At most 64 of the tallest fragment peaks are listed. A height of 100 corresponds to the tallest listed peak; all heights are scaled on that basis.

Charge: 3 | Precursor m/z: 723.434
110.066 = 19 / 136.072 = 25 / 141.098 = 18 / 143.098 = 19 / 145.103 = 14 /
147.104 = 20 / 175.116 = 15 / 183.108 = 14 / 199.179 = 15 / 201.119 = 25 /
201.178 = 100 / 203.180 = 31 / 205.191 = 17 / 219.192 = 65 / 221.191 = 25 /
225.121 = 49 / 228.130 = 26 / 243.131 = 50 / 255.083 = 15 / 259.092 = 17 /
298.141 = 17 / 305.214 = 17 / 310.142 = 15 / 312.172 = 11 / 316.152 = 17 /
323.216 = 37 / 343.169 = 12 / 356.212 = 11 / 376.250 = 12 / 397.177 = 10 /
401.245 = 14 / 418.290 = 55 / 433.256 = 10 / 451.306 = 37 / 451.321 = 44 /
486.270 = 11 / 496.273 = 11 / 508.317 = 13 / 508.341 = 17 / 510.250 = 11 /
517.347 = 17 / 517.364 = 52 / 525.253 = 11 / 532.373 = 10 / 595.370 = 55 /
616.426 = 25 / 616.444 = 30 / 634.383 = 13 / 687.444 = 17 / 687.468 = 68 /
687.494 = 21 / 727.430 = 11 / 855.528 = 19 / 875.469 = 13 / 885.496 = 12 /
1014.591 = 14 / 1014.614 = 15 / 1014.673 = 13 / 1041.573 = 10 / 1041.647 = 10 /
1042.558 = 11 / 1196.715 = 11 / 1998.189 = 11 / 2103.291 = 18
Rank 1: [iTRAQ8plex]-LVVAPTELSVFISGK[iTRAQ8plex] (prob. 0.99)
Modified residues: an iTRAQ 8-plex tag on the N-terminus and an iTRAQ 8-plex tag on K15 | Elemental formula: C87[13C]14H170N22[15N]2O27 | Cleavages seen: 9 of 14 | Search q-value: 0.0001 | Stretches of unproven order: P5-E7, L8-V10, F11-I12
Peak assignments: 687.47 = b4; 595.37 = y3; 418.29 = b1; 517.36 = b2; 451.32 = y1; 616.43 = b3; 855.53 = y5; 508.34 = y2; 305.21 = cleaved tag; 1014.61 = b7; 1196.72 = b9-H2O

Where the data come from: The sample analysed here came from Arachis hypogaea. Conditions of this sample: run type: fraction series; material: shell; extract: high-pH reversed-phase peptide fraction; itraq channels: mixed treatment conditions. Protease for the digest: trypsin. Note that the instrument was TripleTOF 5600.